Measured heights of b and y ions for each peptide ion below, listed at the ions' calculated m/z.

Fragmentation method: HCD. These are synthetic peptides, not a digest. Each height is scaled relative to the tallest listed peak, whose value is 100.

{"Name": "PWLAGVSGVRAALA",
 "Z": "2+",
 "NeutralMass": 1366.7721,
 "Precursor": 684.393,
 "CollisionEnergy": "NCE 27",
 "msms": [[203.1390,5,"y2"],[284.1393,100,"b2"],[397.2234,55,"b3"],[468.2605,27,"b4"],[501.3144,3,"y5"],[525.2820,10,"b5"],[547.8089,5,"b11^2+"],[583.3275,19,"b12^2+"],[624.3504,18,"b6"],[639.8695,29,"b13^2+"],[657.4042,21,"y7"],[711.3824,7,"b7"],[744.4363,45,"y8"],[843.5047,14,"y9"],[867.4723,4,"b9"],[900.5261,72,"y10"],[971.5632,83,"y11"],[1084.6473,83,"y12"],[1165.6477,4,"b12"],[1270.7267,6,"y13"]]}

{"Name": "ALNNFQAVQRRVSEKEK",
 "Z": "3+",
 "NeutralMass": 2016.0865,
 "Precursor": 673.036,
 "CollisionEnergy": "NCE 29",
 "msms": [[147.1128,21,"y1"],[185.1284,22,"b2"],[276.1554,7,"y2"],[299.1714,4,"b3"],[404.2504,3,"y3"],[413.2143,1,"b4"],[516.3015,1,"y8^2+"],[560.2827,2,"b5"],[665.3835,4,"y11^2+"],[729.4128,14,"y12^2+"],[802.9470,14,"y13^2+"],[807.4290,7,"b14^2+"],[859.9684,26,"y14^2+"],[871.4764,28,"b15^2+"],[916.9899,100,"y15^2+"],[935.9977,36,"b16^2+"],[973.5320,4,"y16^2+"]]}

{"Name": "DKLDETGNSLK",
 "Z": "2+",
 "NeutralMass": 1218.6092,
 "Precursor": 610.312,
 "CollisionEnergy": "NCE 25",
 "msms": [[147.1128,20,"y1"],[244.1292,43,"b2"],[260.1969,9,"y2"],[347.2289,6,"y3"],[357.2133,28,"b3"],[461.2718,2,"y4"],[472.2402,20,"b4"],[480.7171,2,"b9^2+"],[518.2933,12,"y5"],[552.7984,44,"y10^2+"],[619.3409,22,"y6"],[702.3304,6,"b6"],[748.3835,28,"y7"],[863.4105,79,"y8"],[873.3948,2,"b8"],[960.4269,11,"b9"],[976.4946,100,"y9"],[1073.5110,18,"b10"]]}

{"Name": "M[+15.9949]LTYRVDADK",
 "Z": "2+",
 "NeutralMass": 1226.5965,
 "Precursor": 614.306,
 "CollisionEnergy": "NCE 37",
 "msms": [[147.1128,89,"y1"],[261.1267,29,"b2"],[262.1397,46,"y2"],[333.1768,52,"y3"],[362.1744,7,"b3"],[433.7220,3,"y7^2+"],[448.2038,13,"y4"],[484.2458,12,"y8^2+"],[540.7878,13,"y9^2+"],[547.2722,14,"y5"],[681.3389,5,"b5"],[703.3734,11,"y6"],[866.4366,32,"y7"],[895.4342,27,"b7"],[966.4713,4,"b8"],[967.4843,100,"y8"],[1080.5684,16,"y9"],[1081.4983,15,"b9"]]}

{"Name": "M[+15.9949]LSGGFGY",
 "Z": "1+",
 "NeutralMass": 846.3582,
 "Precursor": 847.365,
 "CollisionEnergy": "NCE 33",
 "msms": [[182.0812,11,"y1"],[239.1026,30,"y2"],[261.1267,100,"b2"],[348.1588,32,"b3"],[386.1711,17,"y3"],[405.1802,8,"b4"],[443.1925,6,"y4"],[462.2017,22,"b5"],[500.2140,10,"y5"],[587.2460,11,"y6"],[609.2701,7,"b6"],[666.2916,3,"b7"],[700.3301,3,"y7"]]}

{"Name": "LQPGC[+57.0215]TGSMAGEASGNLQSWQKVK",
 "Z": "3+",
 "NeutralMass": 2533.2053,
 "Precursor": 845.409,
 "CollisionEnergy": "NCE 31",
 "msms": [[147.1128,21,"y1"],[242.1499,100,"b2"],[246.1812,18,"y2"],[374.2762,29,"y3"],[502.3347,23,"y4"],[508.7980,4,"y8^2+"],[565.8195,5,"y9^2+"],[594.3302,30,"y10^2+"],[637.8462,9,"y11^2+"],[657.3025,4,"b6"],[688.4141,17,"y5"],[766.3968,14,"y14^2+"],[775.4461,51,"y6"],[801.9153,12,"y15^2+"],[867.4356,6,"y16^2+"],[903.5047,31,"y7"],[910.9516,9,"y17^2+"],[939.4623,17,"y18^2+"],[989.9862,13,"y19^2+"],[1016.5887,17,"y8"],[1070.0015,9,"y20^2+"],[1098.5122,23,"y21^2+"],[1130.6317,10,"y9"],[1147.0386,96,"y22^2+"],[1187.6531,19,"y10"],[1189.4977,4,"b12"],[1274.6852,30,"y11"],[1345.7223,18,"y12"],[1474.7649,5,"y13"],[1531.7864,22,"y14"],[1602.8235,10,"y15"]]}

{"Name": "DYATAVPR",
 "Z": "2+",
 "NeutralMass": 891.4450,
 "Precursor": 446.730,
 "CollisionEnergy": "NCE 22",
 "msms": [[175.1190,1,"y1"],[272.1717,15,"y2"],[279.0975,59,"b2"],[307.6847,4,"y6^2+"],[350.1347,21,"b3"],[371.2401,16,"y3"],[442.2773,36,"y4"],[451.1823,7,"b4"],[522.2195,2,"b5"],[543.3250,73,"y5"],[614.3621,100,"y6"],[621.2878,1,"b6"]]}

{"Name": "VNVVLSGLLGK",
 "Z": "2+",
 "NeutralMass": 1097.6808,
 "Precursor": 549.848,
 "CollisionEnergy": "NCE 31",
 "msms": [[147.1128,2,"y1"],[204.1343,10,"y2"],[214.1186,100,"b2"],[313.1870,47,"b3"],[317.2183,12,"y3"],[412.2554,7,"b4"],[430.3024,3,"y4"],[487.3239,11,"y5"],[525.3395,1,"b5"],[574.3559,34,"y6"],[687.4399,80,"y7"],[786.5084,78,"y8"],[885.5768,47,"y9"],[999.6197,13,"y10"]]}

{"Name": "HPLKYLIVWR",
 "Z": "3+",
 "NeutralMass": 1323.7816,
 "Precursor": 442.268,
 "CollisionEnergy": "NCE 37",
 "msms": [[175.1190,64,"y1"],[235.1190,50,"b2"],[320.1843,4,"b5^2+"],[348.2030,7,"b3"],[361.1983,50,"y2"],[376.7263,3,"b6^2+"],[460.2667,100,"y3"],[476.2980,4,"b4"],[489.3002,3,"y7^2+"],[573.3508,92,"y4"],[594.3686,3,"y9^2+"],[639.3613,4,"b5"],[686.4348,47,"y5"],[752.4454,4,"b6"],[849.4981,38,"y6"],[977.5931,19,"y7"],[1090.6771,5,"y8"]]}

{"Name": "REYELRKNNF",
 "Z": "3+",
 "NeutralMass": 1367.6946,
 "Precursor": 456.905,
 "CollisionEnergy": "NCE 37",
 "msms": [[166.0863,57,"y1"],[280.1292,3,"y2"],[286.1510,60,"b2"],[289.6321,1,"b4^2+"],[396.2298,5,"y6^2+"],[424.2247,46,"b6^2+"],[449.2143,71,"b3"],[488.2722,41,"b7^2+"],[545.2936,71,"b8^2+"],[578.2569,100,"b4"],[602.3151,60,"b9^2+"],[678.3682,3,"y5"],[691.3409,14,"b5"],[791.4523,2,"y6"],[847.4421,5,"b6"],[920.4948,2,"y7"]]}

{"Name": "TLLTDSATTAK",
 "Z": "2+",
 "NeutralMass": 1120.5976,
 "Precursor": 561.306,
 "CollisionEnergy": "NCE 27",
 "msms": [[147.1128,1,"y1"],[215.1390,92,"b2"],[218.1499,1,"y2"],[319.1976,3,"y3"],[328.2231,11,"b3"],[420.2453,3,"y4"],[429.2708,3,"b4"],[454.2402,8,"y9^2+"],[491.2824,3,"y5"],[578.3144,10,"y6"],[693.3414,25,"y7"],[794.3890,73,"y8"],[907.4731,100,"y9"],[1020.5572,1,"y10"]]}